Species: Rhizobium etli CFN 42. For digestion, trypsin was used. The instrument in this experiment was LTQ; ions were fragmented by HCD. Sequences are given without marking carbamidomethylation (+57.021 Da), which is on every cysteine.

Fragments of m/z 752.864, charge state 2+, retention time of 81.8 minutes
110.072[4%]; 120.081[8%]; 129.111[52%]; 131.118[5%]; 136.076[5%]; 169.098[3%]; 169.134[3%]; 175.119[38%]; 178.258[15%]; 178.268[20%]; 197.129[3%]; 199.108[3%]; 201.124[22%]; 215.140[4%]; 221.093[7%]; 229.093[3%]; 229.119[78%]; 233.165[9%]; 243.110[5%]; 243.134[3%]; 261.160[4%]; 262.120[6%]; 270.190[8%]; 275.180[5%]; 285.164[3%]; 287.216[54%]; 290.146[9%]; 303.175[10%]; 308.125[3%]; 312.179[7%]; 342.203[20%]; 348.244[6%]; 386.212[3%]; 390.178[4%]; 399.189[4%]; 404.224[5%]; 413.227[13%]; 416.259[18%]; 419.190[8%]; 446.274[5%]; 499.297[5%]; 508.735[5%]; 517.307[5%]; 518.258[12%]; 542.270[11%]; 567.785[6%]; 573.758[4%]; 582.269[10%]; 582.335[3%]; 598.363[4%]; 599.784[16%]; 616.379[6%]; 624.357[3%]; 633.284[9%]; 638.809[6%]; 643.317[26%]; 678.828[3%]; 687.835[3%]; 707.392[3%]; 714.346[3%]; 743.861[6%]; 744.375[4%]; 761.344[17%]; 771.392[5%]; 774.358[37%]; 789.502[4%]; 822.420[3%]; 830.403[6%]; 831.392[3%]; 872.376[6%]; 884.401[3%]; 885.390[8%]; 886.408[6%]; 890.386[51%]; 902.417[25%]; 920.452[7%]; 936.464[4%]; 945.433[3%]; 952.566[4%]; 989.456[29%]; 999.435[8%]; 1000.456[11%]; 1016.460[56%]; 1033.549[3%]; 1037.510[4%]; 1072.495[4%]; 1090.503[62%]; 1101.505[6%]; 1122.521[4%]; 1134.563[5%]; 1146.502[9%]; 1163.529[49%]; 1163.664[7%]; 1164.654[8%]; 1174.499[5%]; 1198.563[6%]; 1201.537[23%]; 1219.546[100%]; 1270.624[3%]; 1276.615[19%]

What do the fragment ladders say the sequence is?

The precursor is at m/z 752.864, its charge is 2+, and its neutral mass is 1503.713 Da.

y series read C-terminus first; origin at water plus a proton (19.018):
y1 175.119: +156.101 = R
y2 312.179: +137.060 = H
y3 413.227: +101.048 = T
y4 542.270: +129.043 = E
y5 643.317: +101.047 = T
y6 774.358: +131.041 = M
y7 902.417: +128.059 = Q
y8 1016.460: +114.043 = N
y9 1163.529: +147.069 = F
y10 1276.615: +113.086 = L/I
MH+ - last y ion: 228.11 = tentatively D + L/I, or E + V, or M + P, or N + N, order unknown

b series from the N-terminal end, starting value H+ (1.007):
b2 229.119: +228.112 = tentatively D + L/I, or E + V, or M + P, order unknown
b3 342.203: +113.084 = L/I

These singly charged ions give only part of the sequence: {228.112}LFNQMTETHR. Any L could be I.

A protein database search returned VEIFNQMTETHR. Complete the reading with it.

- VE: calculated 228.111, observed 228.112
The peptide's calculated mass is 1503.714 Da.

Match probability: 99%
Matched peaks: [(229.119, "b_2"), (1016.460, "y_8"), (1163.529, "y_9"), (175.119, "y_1"), (774.358, "y_6"), (643.317, "y_5"), (902.417, "y_7"), (201.124, "a_2"), (342.203, "b_3"), (1276.615, "y_10"), (413.227, "y_3"), (542.270, "y_4"), (582.269, "y_9++"), (1146.502, "y_9-NH3"), (885.390, "y_7-NH3"), (999.435, "y_8-NH3"), (120.081, "imm F"), (312.179, "y_2"), (638.809, "y_10++"), (743.861, "precursor-H2O++"), (508.735, "y_8++"), (110.072, "imm H"), (573.758, "y_9-NH3++"), (390.178, "int(FNQ)"), (714.346, "b_6-NH3"), (884.401, "y_7-H2O")]